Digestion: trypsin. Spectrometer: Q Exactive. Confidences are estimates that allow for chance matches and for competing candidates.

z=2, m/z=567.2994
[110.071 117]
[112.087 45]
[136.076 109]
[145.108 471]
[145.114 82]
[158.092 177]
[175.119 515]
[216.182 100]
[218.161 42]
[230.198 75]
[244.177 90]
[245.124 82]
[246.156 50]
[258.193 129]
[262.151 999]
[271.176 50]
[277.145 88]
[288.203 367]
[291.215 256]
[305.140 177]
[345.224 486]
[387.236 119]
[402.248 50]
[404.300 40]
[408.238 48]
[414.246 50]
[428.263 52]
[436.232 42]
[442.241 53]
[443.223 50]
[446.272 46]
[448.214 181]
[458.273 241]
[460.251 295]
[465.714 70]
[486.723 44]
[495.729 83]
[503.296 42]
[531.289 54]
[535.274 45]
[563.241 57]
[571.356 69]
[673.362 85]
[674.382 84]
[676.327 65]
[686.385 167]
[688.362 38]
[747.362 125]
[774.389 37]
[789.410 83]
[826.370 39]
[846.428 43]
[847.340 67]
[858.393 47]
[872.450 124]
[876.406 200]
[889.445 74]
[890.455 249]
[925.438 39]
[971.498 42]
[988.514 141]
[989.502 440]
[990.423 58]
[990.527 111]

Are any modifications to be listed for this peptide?
Yes, the following: an iTRAQ 4-plex tag on the N-terminus and deamidation on N7.

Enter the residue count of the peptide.
9 amino acid residues.

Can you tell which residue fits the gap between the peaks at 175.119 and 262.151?
The match is serine (S): gap 87.032, residue mass 87.032.

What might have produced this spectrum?
[iTRAQ4plex]-LEALDAN[Deamidated]SR
Reliability: very strong

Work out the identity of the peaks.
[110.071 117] unknown
[112.087 45] imm(R-NH3)
[136.076 109] unknown
[145.108 471] tag ion
[145.114 82] unknown
[158.092 177] y1-NH3
[175.119 515] y1
[216.182 100] unknown
[218.161 42] unknown
[230.198 75] a1
[244.177 90] unknown
[245.124 82] y2-NH3
[246.156 50] unknown
[258.193 129] b1
[262.151 999] y2
[271.176 50] unknown
[277.145 88] unknown
[288.203 367] unknown
[291.215 256] unknown
[305.140 177] unknown
[345.224 486] unknown
[387.236 119] b2
[402.248 50] unknown
[404.300 40] unknown
[408.238 48] unknown
[414.246 50] unknown
[428.263 52] unknown
[436.232 42] unknown
[442.241 53] unknown
[443.223 50] unknown
[446.272 46] unknown
[448.214 181] y4
[458.273 241] b3
[460.251 295] unknown
[465.714 70] unknown
[486.723 44] unknown
[495.729 83] unknown
[503.296 42] unknown
[531.289 54] unknown
[535.274 45] unknown
[563.241 57] y5
[571.356 69] b4
[673.362 85] unknown
[674.382 84] unknown
[676.327 65] y6
[686.385 167] b5
[688.362 38] unknown
[747.362 125] y7
[774.389 37] unknown
[789.410 83] unknown
[826.370 39] unknown
[846.428 43] unknown
[847.340 67] unknown
[858.393 47] y8-H2O
[872.450 124] b7
[876.406 200] y8
[889.445 74] unknown
[890.455 249] unknown
[925.438 39] unknown
[971.498 42] unknown
[988.514 141] unknown
[989.502 440] unknown
[990.423 58] unknown
[990.527 111] unknown

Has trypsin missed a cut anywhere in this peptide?
Count: 0.

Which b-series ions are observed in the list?
b1, b2, b3, b4, b5 and b7.

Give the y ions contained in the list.
y1, y2, y4, y5, y6, y7 and y8.

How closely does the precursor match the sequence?
Expected m/z 567.2996; deviation -0.3 ppm.